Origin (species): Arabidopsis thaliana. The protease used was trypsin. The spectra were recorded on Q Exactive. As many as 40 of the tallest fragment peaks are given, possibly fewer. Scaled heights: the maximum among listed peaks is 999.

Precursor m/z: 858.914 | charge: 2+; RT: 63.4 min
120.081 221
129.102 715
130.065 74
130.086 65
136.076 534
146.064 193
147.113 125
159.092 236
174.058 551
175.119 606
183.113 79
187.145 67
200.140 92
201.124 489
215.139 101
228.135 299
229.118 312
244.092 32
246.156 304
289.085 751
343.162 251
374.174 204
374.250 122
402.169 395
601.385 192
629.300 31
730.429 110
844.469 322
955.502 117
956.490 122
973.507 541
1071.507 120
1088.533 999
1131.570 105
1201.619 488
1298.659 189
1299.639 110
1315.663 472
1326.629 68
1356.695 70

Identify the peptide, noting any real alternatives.
[Acetyl]-MDLNLDENENLKAR
Confidence: very high, 99%

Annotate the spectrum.
146.064 → a1
174.058 → b1
175.119 → y1
200.140 → internal KA
201.124 → internal DL-CO
228.135 → internal LN
229.118 → internal DL
244.092 → internal EN
246.156 → y2
289.085 → b2
343.162 → internal DLN
374.174 → a3
374.250 → y3
402.169 → b3
601.385 → y5
629.300 → b5
844.469 → y7
955.502 → y8-H2O
956.490 → y8-NH3
973.507 → y8
1071.507 → y9-NH3
1088.533 → y9
1201.619 → y10
1315.663 → y11

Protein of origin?
Myosin heavy chain-like protein (MEE13, F4IGF6), residues 1 to 14 (not unique: other genes encoding it, 4).